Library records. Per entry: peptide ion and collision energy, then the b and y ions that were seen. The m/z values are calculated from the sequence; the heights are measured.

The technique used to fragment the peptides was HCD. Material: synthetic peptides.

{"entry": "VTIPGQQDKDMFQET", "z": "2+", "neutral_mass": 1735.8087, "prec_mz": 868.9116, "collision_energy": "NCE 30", "msms": [[120.066, 20, "y1"], [201.123, 51, "b2"], [249.108, 9, "y2"], [377.167, 17, "y3"], [524.235, 14, "y4"], [635.274, 5, "y10^2"], [712.312, 100, "y12^2"], [768.854, 12, "y13^2"], [898.398, 9, "y7"], [1013.424, 10, "y8"], [1082.548, 7, "b10"], [1141.483, 10, "y9"], [1213.588, 10, "b11"], [1326.563, 13, "y11"], [1360.657, 8, "b12"], [1423.616, 71, "y12"]]}

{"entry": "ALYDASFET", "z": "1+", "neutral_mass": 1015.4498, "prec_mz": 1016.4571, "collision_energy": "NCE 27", "msms": [[185.128, 45, "b2"], [249.108, 17, "y2"], [348.192, 21, "b3"], [396.177, 17, "y3"], [463.219, 100, "b4"], [483.209, 11, "y4"], [534.256, 78, "b5"], [554.246, 10, "y5"], [621.288, 65, "b6"], [669.273, 7, "y6"], [768.356, 23, "b7"], [832.336, 10, "y7"], [897.399, 28, "b8"]]}

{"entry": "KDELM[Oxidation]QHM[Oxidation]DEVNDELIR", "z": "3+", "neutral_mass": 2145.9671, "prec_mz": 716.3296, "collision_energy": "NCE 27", "msms": [[175.119, 50, "y1"], [244.129, 33, "b2"], [449.708, 50, "b7^2"], [523.226, 33, "b8^2"], [530.330, 67, "y4"], [580.739, 33, "b9^2"], [645.260, 50, "b10^2"], [645.357, 17, "y5"], [693.820, 33, "y11^2"], [694.795, 17, "b11^2"], [759.400, 100, "y6"], [809.330, 17, "b13^2"], [831.367, 33, "y13^2"], [858.468, 67, "y7"], [887.909, 17, "y14^2"], [952.430, 17, "y15^2"], [987.511, 50, "y8"], [1009.943, 83, "y16^2"], [1102.537, 67, "y9"]]}

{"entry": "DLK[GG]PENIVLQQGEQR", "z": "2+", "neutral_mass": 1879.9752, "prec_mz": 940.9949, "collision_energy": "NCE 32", "msms": [[175.119, 5, "y1"], [303.178, 5, "y2"], [471.256, 44, "b3"], [489.242, 4, "y4"], [617.300, 6, "y5"], [745.359, 13, "y6"], [826.939, 5, "y13^2"], [858.443, 18, "y7"], [957.511, 19, "y8"], [1070.595, 9, "y9"], [1184.638, 13, "y10"], [1313.681, 6, "y11"], [1410.734, 100, "y12"]]}

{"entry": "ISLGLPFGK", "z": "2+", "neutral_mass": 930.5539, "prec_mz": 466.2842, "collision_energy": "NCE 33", "msms": [[147.113, 8, "y1"], [201.123, 19, "b2"], [204.134, 14, "y2"], [351.203, 6, "y3"], [371.229, 3, "b4"], [448.255, 100, "y4"], [561.340, 7, "y5"], [618.361, 32, "y6"], [731.445, 31, "y7"], [818.477, 40, "y8"]]}